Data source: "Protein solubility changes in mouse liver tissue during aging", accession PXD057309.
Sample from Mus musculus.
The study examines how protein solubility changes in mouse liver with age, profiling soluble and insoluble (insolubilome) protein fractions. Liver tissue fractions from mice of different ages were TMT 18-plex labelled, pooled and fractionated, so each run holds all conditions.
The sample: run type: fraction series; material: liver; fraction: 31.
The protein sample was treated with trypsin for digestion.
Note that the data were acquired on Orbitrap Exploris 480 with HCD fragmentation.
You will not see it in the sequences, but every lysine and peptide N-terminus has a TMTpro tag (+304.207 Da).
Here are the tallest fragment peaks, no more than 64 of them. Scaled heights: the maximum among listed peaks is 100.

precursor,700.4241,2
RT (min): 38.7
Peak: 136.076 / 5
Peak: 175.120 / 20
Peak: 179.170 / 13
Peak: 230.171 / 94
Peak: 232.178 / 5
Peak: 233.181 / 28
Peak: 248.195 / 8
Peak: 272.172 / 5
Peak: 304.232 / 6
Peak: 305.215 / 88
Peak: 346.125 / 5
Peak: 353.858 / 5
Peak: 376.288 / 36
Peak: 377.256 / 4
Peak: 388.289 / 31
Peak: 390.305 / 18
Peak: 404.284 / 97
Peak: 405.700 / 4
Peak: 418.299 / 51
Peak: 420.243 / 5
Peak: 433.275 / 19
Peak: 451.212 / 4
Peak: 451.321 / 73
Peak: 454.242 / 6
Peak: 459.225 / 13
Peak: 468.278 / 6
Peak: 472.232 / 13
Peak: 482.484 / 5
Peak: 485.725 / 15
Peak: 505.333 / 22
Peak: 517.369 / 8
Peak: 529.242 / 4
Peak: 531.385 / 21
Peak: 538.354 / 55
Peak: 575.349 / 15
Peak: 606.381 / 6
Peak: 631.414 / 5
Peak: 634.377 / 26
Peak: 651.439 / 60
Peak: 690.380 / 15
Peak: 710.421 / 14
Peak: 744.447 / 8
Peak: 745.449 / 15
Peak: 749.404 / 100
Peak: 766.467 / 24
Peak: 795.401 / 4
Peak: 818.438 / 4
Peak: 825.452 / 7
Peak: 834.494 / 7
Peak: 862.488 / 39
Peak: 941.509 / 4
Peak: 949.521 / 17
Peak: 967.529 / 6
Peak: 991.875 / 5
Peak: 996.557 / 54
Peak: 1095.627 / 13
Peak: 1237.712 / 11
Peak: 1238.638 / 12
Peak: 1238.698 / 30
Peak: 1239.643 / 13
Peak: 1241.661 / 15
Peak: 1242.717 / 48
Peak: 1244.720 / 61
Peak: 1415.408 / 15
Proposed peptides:
1. VTEDLSK [very strong, 99%]
Theoretical neutral mass: 1398.8215 Da
Precursor mass error: +8.6 ppm
Cleavages seen: 6 of 6
Protein: Serine/threonine-protein kinase mTOR (Mtor, Q9JLN9)
Position in protein: 1869-1875
Taxon: Mus musculus
Neutral mass: 1398.834 Da
Ion assignments:
* 305.215 = whole tag
* 346.125 = internal TED
* 376.288 = a1
* 404.284 = b1
* 451.321 = y1
* 505.333 = b2
* 538.354 = y2
* 606.381 = a3
* 634.377 = b3
* 651.439 = y3
* 749.404 = b4
* 766.467 = y4
* 834.494 = a5
* 862.488 = b5
* 949.521 = b6
* 996.557 = y6
Likely also present: QAADQMK [z=2] - b3 575.349, b4 690.380, y3 710.421, b5 818.438, y4 825.452, y6 967.529